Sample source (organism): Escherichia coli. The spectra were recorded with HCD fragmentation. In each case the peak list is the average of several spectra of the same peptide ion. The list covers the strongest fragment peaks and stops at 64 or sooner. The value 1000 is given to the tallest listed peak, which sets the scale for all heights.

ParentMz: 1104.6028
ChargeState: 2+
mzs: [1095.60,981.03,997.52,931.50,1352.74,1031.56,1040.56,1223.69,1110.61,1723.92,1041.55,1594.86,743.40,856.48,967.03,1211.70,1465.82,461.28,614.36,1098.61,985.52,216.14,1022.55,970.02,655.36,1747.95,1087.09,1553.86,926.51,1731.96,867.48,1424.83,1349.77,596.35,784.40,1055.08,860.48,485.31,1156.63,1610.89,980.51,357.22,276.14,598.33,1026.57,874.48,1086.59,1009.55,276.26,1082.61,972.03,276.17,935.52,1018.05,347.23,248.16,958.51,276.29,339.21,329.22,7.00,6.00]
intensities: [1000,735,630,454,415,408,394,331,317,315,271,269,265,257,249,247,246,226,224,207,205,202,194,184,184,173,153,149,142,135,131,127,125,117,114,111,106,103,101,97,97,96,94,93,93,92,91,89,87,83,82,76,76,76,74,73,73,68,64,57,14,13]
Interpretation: VGLSKEEIELLGREGHNVTK
Conf.: almost certain
Could also be: n/a
Mods: none | Chemical formula: C95H162N28O32 | Cleavages seen: 18 of 19 | Source protein: Pseudouridine-5'-phosphate glycosidase (psuG, P33025) | Protein positions: 74-93
Identified fragments: 248.16 is y2, 347.23 is y3, 461.28 is y4, 598.33 is y5, 655.36 is y6, 784.40 is y7, 997.52 is y9, 1110.61 is y10, 1223.69 is y11, 1352.74 is y12, 1465.82 is y13, 1594.86 is y14, 1723.92 is y15, 926.51 is y16++, 970.02 is y17++, 1026.57 is y18++, 1055.08 is y19++, 357.22 is b4, 485.31 is b5, 614.36 is b6, 743.40 is b7, 856.48 is b8, 985.52 is b9, 1098.61 is b10, 1211.70 is b11, 1424.83 is b13, 1553.86 is b14, 1610.89 is b15, 1747.95 is b16, 874.48 is b16++, 931.50 is b17++, 981.03 is b18++, 1031.56 is b19++, 329.22 is y3-H2O, 1018.05 is y18-NH3++, 339.21 is b4-H2O, 596.35 is b6-H2O, 972.03 is b18-H2O++, 1022.55 is b19-H2O++, 1095.60 is p-H2O++, 216.14 is int. SK